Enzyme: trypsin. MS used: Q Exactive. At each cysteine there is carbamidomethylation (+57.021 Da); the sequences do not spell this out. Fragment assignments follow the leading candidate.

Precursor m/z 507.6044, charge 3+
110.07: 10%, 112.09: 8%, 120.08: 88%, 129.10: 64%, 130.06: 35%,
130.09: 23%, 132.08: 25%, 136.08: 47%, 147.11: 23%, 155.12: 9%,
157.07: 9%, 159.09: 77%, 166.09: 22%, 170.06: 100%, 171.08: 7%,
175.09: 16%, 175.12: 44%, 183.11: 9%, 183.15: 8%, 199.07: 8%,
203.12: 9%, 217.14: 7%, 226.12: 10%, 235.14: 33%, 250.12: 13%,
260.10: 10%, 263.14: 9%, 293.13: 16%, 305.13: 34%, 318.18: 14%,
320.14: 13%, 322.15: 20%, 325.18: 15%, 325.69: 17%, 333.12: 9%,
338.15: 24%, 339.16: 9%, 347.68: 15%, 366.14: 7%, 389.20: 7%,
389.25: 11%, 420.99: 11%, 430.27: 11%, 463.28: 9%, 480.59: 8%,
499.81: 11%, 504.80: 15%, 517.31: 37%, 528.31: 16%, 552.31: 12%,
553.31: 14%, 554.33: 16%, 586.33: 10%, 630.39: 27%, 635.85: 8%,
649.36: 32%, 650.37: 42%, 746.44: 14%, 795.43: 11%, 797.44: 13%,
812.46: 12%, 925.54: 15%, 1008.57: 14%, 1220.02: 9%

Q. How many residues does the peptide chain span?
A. 12 residues.

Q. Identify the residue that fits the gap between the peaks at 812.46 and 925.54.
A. The observed gap, 113.08, agrees with the residue mass of leucine or isoleucine (L/I), 113.08.

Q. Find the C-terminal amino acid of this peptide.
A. K = lysine.

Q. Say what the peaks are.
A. 112.09 [imm. R-17] | 129.10 [y1-18] | 130.09 [y1-17] | 136.08 [imm. Y] | 147.11 [y1] | 159.09 [imm. W] | 318.18 [y3] | 322.15 [a2] | 463.28 [y8^2] | 528.31 [y5] | 554.33 [y10-64^2] | 586.33 [y10^2] | 795.43 [y7-17] | 812.46 [y7] | 925.54 [y8]

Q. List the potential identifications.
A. WYVM[Oxidation]IQRPLGNK
Probability correct: 0.99

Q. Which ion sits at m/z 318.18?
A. mz=318.18; ion=y3; description=the last 3 residues (GNK), charge 1+

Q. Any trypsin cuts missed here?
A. Missed cleavages: none.

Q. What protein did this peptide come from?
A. Putative Nitrite oxidoreductase, cytochrome c containing membrane subunit (NITMOv2_3640, A0A0K2GHE3), residues 496 to 507.

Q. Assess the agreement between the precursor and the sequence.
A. Against the calculated m/z of 507.6063, the error is -3.7 ppm.